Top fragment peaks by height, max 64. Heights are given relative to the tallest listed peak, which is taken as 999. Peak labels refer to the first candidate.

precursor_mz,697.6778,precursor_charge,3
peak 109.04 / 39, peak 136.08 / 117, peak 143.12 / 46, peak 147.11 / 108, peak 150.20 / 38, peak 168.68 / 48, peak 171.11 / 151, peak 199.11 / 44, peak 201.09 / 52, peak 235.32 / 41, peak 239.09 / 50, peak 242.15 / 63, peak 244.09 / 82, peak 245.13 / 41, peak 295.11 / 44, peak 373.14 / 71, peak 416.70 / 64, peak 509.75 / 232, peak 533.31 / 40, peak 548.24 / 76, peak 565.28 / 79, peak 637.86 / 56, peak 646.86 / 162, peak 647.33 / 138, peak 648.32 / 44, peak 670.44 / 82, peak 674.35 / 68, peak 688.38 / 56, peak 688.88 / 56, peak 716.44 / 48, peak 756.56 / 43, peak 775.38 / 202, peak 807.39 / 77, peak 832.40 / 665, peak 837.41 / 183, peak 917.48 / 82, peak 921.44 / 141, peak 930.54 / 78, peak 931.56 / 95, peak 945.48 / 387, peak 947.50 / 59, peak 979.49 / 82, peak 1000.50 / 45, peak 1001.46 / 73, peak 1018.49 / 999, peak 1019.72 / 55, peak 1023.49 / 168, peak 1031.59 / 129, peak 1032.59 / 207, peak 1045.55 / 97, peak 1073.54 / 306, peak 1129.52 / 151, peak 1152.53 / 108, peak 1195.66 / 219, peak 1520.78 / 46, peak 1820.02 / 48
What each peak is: y_1+ at 147.11 | y_7+ at 807.39 | y_8+ at 921.44 | y_9+ at 1018.49 | y_9++ at 509.75 | b_4+ at 548.24 | b_6+ at 775.38 | b_7+ at 832.40 | b_7++ at 416.70 | b_8+ at 945.48 | b_9+ at 1073.54 | y_9-NH3+ at 1001.46 | y_10-NH3+ at 1129.52 | y_17-H2O++ at 979.49 | a_8+ at 917.48 | a_9+ at 1045.55 | int GL-CO at 143.12 | int GL at 171.11 | int LQ at 242.15
Proposed sequence: DRFEVQGLQPNGEEMTLK - high
PTMs: none
Theoretical neutral mass: 2090.0103 Da
Explained intensity: 57%
Cleavages seen: 8 of 17
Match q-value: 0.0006
Neutral mass: 2090.012 Da
Peptide ends: one end was not made by the enzyme

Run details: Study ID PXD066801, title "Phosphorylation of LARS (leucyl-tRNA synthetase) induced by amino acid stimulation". Material from Homo sapiens was analysed. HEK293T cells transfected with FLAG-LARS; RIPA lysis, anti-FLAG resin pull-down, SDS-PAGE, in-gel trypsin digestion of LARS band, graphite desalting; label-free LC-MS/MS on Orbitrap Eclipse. Digestion protease: trypsin. Recorded on Orbitrap Eclipse.